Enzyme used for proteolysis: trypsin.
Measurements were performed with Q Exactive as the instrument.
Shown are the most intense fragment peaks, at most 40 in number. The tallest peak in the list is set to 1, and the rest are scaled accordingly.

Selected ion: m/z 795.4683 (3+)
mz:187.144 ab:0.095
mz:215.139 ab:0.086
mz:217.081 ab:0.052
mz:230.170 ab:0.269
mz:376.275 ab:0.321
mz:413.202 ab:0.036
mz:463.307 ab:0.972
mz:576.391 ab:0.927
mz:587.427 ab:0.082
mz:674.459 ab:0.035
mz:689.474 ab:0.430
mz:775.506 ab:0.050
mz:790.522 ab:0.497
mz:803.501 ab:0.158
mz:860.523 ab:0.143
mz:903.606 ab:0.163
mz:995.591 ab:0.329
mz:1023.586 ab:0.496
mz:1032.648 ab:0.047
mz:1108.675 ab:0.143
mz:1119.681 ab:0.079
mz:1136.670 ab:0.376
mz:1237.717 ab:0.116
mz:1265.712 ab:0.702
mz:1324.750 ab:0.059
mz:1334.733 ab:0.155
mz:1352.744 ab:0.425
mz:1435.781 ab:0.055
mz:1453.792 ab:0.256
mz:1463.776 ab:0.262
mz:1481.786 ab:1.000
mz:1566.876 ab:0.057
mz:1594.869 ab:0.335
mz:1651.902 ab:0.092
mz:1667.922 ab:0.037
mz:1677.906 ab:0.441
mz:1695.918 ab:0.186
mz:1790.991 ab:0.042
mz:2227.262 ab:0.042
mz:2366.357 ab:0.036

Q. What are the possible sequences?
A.
1) (+229.16)-K(+229.16)SEGYLESELTIISK(+229.16) | 99%

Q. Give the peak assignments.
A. b_9 1481.786; y_2 463.307; y_3 576.391; b_7 1265.712; y_5 790.522; b_5 1023.586; b_11-H2O 1677.906; y_4 689.474; b_8 1352.744; b_6 1136.670; b_10 1594.869; a_5 995.591; y_1 376.275; tag ion 230.170; b_9-H2O 1463.776; a_9 1453.792; b_11 1695.918; y_6 903.606; b_3 803.501; b_8-H2O 1334.733; a_6 1108.675; b_4 860.523; a_7 1237.717; internal LT-CO 187.144; internal LT 215.139; b_1 587.427; y_8 1119.681; a_8 1324.750; a_10 1566.876; internal SE 217.081; a_3 775.506; y_7 1032.648; b_12-H2O 1790.991; a_11 1667.922; b_2 674.459